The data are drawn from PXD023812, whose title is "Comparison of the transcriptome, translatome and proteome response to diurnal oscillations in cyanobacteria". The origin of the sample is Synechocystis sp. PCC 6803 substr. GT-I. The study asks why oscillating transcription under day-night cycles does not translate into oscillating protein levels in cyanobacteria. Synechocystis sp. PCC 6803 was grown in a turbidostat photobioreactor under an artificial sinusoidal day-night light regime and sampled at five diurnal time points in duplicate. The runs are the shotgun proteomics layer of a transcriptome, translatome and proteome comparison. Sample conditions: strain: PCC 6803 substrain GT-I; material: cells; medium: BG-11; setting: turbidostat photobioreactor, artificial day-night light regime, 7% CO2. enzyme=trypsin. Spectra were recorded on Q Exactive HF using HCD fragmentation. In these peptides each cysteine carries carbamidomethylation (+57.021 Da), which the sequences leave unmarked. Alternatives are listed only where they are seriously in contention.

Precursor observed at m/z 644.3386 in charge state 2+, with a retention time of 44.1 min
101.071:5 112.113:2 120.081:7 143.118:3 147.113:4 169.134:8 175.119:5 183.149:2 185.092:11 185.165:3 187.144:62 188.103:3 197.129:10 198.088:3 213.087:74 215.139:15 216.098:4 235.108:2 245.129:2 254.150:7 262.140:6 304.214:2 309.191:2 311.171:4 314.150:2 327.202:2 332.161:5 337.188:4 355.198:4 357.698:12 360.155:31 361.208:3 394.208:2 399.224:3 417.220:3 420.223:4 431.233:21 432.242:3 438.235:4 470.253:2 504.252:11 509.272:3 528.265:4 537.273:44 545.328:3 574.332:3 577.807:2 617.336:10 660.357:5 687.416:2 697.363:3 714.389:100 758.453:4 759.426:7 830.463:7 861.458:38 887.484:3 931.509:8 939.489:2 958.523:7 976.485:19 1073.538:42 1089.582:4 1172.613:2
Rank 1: TLPDFPLSNQR
Estimated confidence: 99%
Modified residues: none
Formula: C57H90N16O18
Calculated monoisotopic mass: 1286.6619 Da
Share of listed intensity explained: 77%
Backbone bonds with an ion: 8 of 10
Source protein: Sll0413 protein (sll0413, Q55114)
Organism: Synechocystis sp.
Neutral mass: 1286.663 Da
Order not fixed by the main ion series: T1-L2, N9-Q10
Peak annotations:
imm(Q): 101.07
imm(F): 120.08
y1: 175.12
internal-PD-28: 185.09
a2: 187.14
b2-18: 197.13
internal-PD: 213.09
b2: 215.14
internal-FP: 245.13
y6^2: 357.70
internal-PDF: 360.16
y3: 417.22
y7^2: 431.23
y4: 504.25
y9-18^2: 528.27
y9^2: 537.27
y5: 617.34
y6-17: 697.36
y6: 714.39
y7: 861.46
y8: 976.49
y9: 1073.54